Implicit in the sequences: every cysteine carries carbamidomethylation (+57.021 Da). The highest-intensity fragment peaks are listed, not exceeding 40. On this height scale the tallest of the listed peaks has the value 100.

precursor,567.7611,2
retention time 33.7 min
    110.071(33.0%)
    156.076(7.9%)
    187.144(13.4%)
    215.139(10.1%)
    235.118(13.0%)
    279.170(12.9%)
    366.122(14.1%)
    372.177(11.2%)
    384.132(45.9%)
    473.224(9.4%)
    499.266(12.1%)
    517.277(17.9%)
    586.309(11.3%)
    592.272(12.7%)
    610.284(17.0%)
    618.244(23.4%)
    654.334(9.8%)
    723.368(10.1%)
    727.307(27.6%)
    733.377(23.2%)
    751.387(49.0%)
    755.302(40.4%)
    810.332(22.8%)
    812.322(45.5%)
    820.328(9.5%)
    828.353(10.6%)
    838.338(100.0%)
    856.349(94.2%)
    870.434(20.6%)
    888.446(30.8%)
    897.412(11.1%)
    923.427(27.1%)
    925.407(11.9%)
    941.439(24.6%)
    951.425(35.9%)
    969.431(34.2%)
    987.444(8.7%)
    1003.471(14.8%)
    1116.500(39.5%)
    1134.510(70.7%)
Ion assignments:
ion	m/z
y2	279.170
y4	517.277
y5	654.334
y6	751.387
y7	888.446
y8	1003.471
b3	384.132
b5	618.244
b6	755.302
b7	856.349
b8	969.431
y4-H2O	499.266
y6-H2O	733.377
y7-H2O	870.434
b3-H2O	366.122
b7-H2O	838.338
b8-H2O	951.425
a6	727.307
a7	828.353
a8	941.439
precursor	1134.510
internal TL-CO	187.144
internal TL	215.139
internal HP	235.118
internal HPH	372.177
internal PHHT	473.224
internal PHHTL	586.309
H immonium	110.071
Suggested sequence: MDHPHHTLF - high
Precursor error: -0.0 ppm
Matched intensity: 78%
Backbone bonds with an ion: 8 of 8
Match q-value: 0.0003
Protein: Serine-protein kinase ATM (ATM, Q13315)
Neutral mass: 1133.508 Da

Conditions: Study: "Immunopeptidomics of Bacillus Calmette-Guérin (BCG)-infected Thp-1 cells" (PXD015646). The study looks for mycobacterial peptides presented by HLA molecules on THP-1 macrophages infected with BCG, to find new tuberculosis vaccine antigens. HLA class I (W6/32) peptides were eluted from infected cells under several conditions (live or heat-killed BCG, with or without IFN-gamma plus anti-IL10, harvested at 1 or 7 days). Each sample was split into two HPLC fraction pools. Sample details: organism: Homo sapiens infected with Mycobacterium bovis BCG; strain: THP-1; material: macrophage-like cells (PMA-differentiated); treatment: infection with BCG-GFP; extract: HLA class I-bound peptides (W6/32 immunoprecipitation); fraction: pooled odd HPLC fractions. Protease digestion: not performed. Spectrometer: Orbitrap Fusion Lumos.